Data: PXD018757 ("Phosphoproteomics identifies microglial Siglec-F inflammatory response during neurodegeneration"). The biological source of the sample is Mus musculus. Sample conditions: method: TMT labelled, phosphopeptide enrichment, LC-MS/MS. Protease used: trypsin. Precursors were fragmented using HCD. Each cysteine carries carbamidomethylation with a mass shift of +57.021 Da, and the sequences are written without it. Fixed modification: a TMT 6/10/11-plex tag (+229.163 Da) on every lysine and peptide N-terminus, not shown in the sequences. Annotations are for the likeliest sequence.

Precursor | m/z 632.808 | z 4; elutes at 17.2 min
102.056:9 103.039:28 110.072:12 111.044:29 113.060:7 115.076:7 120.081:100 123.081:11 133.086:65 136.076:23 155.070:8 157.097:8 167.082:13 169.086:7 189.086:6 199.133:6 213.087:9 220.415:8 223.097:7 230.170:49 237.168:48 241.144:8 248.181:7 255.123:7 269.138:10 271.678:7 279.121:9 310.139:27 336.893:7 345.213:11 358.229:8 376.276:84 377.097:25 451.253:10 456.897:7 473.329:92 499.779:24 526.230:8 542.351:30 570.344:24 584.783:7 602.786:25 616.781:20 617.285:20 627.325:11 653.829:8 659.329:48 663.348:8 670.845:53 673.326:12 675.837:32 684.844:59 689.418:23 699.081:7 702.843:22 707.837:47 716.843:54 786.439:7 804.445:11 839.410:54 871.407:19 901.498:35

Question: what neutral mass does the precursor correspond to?
That works out to 2527.203 Da: (m/z − 1.00728) × 4.

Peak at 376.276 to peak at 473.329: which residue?
Subtraction gives 97.053, which matches the residue mass of proline (P) (97.053).

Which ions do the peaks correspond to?
376.276 is y1, 473.329 is y2, 237.168 is y2++, 616.781 is b8++, 673.326 is b9++, 716.843 is b10++, 871.407 is b13++, 542.351 is y3-H3PO4, 271.678 is y3-H3PO4++, 689.418 is y4-H3PO4, 345.213 is y4-H3PO4++, 804.445 is y5-H3PO4, 901.498 is y6-H3PO4, 451.253 is y6-H3PO4++, 499.779 is y7-H3PO4++, 707.837 is b10-H2O++, 213.087 is int. PD, 310.139 is int. PPD, 102.056 is imm. E, 120.081 is imm. F, 230.170 is whole tag, 617.285 is b8++ M+1

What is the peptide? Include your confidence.
* EECPRPM(+15.99)SISPPDFS(+79.97)PK (almost certain, 99%)

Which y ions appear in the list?
y1 and y2.

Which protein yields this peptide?
Microtubule-associated protein 1B (Map1b, P14873), residues 1607 to 1623.

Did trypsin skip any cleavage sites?
Count: 0.

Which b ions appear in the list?
b8, b9, b10 and b13.